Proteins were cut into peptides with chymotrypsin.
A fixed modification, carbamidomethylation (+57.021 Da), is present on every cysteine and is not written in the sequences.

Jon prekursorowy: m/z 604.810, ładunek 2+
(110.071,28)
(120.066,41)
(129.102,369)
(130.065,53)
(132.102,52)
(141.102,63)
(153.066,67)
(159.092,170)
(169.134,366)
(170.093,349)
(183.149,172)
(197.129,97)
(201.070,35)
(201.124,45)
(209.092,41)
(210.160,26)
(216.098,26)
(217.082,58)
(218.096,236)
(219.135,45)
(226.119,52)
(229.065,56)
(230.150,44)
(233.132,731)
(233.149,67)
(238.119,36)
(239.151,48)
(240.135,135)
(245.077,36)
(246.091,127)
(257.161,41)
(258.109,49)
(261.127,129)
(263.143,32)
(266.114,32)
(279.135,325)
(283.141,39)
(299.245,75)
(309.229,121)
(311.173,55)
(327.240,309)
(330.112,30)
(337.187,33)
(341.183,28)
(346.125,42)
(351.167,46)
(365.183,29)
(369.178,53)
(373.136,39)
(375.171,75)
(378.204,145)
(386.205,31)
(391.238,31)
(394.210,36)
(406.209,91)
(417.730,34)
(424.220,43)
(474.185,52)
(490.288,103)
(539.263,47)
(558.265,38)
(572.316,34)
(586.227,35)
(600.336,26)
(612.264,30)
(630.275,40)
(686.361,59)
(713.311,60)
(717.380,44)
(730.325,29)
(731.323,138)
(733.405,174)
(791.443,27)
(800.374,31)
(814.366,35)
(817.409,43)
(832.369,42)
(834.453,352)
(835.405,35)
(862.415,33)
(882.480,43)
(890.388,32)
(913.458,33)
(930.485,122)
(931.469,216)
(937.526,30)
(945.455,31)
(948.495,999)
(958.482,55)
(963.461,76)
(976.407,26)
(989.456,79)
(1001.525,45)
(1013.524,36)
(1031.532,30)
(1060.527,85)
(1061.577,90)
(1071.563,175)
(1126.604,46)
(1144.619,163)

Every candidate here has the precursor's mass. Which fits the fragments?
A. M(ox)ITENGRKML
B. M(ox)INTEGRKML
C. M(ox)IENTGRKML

Answer: B
Matched fragment ions of the b and y series: 8 for A, 11 for B and 7 for C.

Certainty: high
Explained peaks: 948.50 -> y8, 233.13 -> a2, 834.45 -> y7, 931.47 -> y8-NH3, 733.41 -> y6, 261.13 -> b2, 930.49 -> y8-H2O, 197.13 -> b2-CH4SO, 1061.58 -> y9, 375.17 -> b3, 311.17 -> b3-CH4SO, 132.10 -> y1, 539.26 -> b9^2+, 882.48 -> b8-CH4SO, 1013.52 -> b9-CH4SO, 417.73 -> y7^2+, 263.14 -> y2, 800.37 -> b7-H2O, 391.24 -> y3